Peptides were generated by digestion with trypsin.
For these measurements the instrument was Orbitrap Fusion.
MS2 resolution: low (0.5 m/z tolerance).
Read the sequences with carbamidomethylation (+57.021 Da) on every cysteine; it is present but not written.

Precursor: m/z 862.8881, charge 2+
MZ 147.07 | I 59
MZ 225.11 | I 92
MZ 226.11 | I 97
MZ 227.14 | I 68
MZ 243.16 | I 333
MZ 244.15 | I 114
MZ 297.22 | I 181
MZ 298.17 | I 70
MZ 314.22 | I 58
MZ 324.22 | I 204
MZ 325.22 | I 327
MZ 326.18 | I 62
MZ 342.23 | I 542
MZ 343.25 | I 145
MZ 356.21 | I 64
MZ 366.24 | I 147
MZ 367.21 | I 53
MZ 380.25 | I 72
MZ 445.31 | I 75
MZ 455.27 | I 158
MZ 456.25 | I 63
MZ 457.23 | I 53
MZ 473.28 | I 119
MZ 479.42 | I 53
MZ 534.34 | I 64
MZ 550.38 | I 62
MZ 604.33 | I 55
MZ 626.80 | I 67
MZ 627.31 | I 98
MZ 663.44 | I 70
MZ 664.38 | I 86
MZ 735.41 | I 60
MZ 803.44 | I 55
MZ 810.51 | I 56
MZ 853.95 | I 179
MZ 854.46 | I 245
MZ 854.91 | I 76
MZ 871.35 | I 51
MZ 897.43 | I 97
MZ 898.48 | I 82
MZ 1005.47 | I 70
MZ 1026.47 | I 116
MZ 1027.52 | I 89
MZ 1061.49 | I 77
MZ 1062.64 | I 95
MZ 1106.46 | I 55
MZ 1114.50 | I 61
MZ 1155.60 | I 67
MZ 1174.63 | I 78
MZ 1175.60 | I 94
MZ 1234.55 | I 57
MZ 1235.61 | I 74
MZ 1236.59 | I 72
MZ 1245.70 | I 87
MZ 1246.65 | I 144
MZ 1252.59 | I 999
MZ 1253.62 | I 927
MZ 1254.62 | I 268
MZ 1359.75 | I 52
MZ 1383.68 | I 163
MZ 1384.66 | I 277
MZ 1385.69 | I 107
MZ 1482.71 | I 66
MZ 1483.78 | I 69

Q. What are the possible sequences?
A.
#1 QNVMPEESFENCLK: very high

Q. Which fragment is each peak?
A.
147.07 → y1
225.11 → b2-H2O
226.11 → b2-NH3
243.16 → b2
314.22 → a3
324.22 → b3-H2O
325.22 → b3-NH3
342.23 → b3
445.31 → a4
455.27 → b4-H2O
473.28 → b4
534.34 → y4
626.80 → y10 2+
663.44 → y5
810.51 → y6
853.95 → p-H2O 2+
897.43 → y7
1026.47 → y8
1027.52 → y8 iso1
1062.64 → b9
1155.60 → y9
1174.63 → b10-NH3
1234.55 → y10-H2O
1235.61 → y10-NH3
1236.59 → y10-NH3 iso1
1252.59 → y10
1253.62 → y10 iso1
1383.68 → y11
1482.71 → y12
1483.78 → y12 iso1